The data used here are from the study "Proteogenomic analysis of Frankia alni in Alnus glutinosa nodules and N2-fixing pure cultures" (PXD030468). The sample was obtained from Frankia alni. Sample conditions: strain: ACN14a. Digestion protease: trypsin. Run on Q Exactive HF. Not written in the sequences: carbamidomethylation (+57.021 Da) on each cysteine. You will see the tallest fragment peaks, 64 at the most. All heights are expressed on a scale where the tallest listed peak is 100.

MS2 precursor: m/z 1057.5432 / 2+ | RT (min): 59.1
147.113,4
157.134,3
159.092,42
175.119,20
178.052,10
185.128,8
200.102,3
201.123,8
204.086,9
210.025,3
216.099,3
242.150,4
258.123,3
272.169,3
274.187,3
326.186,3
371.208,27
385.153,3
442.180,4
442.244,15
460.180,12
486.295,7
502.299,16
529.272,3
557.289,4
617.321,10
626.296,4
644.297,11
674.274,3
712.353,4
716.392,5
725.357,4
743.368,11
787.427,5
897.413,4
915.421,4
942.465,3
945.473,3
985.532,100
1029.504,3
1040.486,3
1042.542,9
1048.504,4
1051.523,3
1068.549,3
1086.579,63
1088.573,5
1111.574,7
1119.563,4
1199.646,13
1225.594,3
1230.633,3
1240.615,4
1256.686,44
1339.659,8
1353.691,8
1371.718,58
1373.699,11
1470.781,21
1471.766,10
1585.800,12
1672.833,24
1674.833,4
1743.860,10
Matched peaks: {"175.119": "y1", "274.187": "y2", "502.299": "y4", "617.321": "y5", "716.392": "y6", "787.427": "y7", "985.532": "y9", "1086.579": "y10", "1199.646": "y11", "1256.686": "y12", "1371.718": "y13", "1470.781": "y14", "1585.800": "y15", "1672.833": "y16", "1743.860": "y17", "185.128": "b2", "371.208": "b3", "442.244": "b4", "529.272": "b5", "644.297": "b6", "743.368": "b7", "915.421": "b9", "1068.549": "y10-H2O", "1353.691": "y13-H2O", "626.296": "b6-H2O", "725.357": "b7-H2O", "897.413": "b9-H2O", "157.134": "a2", "258.123": "WA internal", "460.180": "WASD internal", "159.092": "imm W"}
Hits:
#1 ALWASDVDGLTPTAVDEVVR, 0.99
Chemical formula: C93H148N24O32
Theoretical neutral mass: 2113.0691 Da
Mass error: +1.3 ppm
Intensity explained: 78%
Backbone bonds with an ion: 16 of 19
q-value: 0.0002
Taxon: Frankia alni